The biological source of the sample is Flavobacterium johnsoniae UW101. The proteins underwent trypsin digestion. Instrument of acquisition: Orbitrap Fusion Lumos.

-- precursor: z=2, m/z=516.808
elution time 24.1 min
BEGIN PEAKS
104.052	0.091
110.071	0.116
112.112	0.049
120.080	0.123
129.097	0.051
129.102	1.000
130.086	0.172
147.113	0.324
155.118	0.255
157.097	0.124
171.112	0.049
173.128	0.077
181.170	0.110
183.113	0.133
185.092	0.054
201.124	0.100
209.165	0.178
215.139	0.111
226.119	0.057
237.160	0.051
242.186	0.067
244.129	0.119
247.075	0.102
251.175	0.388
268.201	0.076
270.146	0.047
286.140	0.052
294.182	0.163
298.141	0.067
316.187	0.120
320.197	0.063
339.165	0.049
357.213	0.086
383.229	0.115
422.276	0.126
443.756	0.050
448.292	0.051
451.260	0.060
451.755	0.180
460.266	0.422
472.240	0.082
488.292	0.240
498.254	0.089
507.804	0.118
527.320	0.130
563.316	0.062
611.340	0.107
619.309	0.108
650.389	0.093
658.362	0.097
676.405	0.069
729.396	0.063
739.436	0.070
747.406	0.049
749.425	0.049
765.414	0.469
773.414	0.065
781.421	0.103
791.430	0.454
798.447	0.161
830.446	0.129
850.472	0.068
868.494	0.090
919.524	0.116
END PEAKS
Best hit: no reliable match
Measured neutral mass: 1031.601 Da